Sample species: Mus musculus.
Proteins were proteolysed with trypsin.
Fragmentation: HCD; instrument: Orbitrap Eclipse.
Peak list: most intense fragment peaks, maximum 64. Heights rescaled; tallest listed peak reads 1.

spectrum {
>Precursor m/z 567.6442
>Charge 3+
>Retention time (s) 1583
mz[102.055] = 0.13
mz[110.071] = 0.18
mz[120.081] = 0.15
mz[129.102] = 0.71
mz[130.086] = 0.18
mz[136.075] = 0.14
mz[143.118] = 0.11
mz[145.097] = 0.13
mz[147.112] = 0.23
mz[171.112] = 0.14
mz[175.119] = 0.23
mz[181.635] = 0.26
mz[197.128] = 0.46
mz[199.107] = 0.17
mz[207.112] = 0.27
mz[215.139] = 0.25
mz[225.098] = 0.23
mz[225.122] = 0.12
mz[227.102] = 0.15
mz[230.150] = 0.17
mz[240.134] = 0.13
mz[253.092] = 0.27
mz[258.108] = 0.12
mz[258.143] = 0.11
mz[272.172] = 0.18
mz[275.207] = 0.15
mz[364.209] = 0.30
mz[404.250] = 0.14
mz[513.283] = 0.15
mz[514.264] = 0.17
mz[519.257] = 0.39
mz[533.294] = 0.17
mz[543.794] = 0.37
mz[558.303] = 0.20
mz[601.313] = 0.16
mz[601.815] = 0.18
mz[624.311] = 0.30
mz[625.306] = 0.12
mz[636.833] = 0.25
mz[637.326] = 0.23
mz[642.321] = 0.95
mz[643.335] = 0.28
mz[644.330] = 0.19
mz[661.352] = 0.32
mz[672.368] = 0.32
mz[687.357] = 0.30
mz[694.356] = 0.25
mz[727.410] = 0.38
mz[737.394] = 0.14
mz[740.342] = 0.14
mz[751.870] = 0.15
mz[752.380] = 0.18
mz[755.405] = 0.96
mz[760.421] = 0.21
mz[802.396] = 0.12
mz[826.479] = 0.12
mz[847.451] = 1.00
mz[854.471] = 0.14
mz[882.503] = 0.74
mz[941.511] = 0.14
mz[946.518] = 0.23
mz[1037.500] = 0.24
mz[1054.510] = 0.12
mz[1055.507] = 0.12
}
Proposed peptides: {"ELRDQIVSVQEEKK": "99%"}
Modified residues: none
Formula: C72H125N21O26
Error: +0.2 ppm
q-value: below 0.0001
Protein match: Shootin-1 (Shtn1, Q8K2Q9)
Position in protein: 146-159
Precursor neutral mass: 1699.911 Da
Stretches of unproven order: E1-D4
Annotation:
102.055 a1
129.102 y1-H2O
130.086 y1-NH3
147.112 y1
215.139 a2
225.122 b2-H2O
258.108 int(QE)
258.143 y4-H2O^2
275.207 y2
404.250 y3
514.264 b4
533.294 y4
624.311 b5-H2O
642.321 b5
643.335 y5-H2O
644.330 y5-NH3
661.352 y5
727.410 a6
737.394 b6-H2O
755.405 b6
760.421 y6
826.479 a7
847.451 y7
854.471 b7
941.511 b8
946.518 y8